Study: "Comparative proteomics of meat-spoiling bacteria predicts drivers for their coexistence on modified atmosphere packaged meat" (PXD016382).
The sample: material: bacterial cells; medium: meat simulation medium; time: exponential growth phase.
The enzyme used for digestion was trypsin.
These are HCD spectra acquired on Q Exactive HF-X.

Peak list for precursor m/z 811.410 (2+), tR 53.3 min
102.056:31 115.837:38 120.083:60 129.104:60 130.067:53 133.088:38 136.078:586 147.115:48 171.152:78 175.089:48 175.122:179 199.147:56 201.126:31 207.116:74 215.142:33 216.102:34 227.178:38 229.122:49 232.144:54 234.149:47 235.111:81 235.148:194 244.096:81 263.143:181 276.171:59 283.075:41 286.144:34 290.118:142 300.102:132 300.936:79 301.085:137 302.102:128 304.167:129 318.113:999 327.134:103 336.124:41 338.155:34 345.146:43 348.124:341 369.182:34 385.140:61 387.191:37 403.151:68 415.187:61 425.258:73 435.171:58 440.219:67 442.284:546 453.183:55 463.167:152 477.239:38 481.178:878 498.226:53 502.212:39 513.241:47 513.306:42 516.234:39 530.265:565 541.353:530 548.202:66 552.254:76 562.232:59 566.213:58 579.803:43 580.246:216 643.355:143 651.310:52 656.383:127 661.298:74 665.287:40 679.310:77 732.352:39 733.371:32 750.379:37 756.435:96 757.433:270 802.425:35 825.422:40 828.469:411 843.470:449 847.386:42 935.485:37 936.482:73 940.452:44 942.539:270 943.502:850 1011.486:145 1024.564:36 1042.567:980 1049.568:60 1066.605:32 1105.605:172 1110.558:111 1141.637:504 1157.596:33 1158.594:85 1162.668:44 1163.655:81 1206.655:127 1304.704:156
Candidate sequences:
  DW[Oxidation]YVVDATDVPLGR (leaning, 75%)
Measured neutral mass: 1620.805 Da
Explained peaks:
318.113  b_2
1042.567  y_10
481.178  b_3
943.502  y_9
136.078  immonium Y
442.284  y_4
541.353  y_5
1141.637  y_11
828.469  y_8
757.433  y_7
580.246  b_4
235.148  internal YV-CO
263.143  internal YV
175.122  y_1
1304.704  y_12
463.167  b_3-H2O
290.118  a_2
300.102  b_2-H2O
656.383  y_6
171.152  internal VV-CO
552.254  a_4
425.258  y_4-NH3
403.151  internal DATD
562.232  b_4-H2O
199.147  internal VV
453.183  a_3
232.144  y_2
477.239  internal YVVD
387.191  internal VDAT
1024.564  y_10-H2O
286.144  internal VDA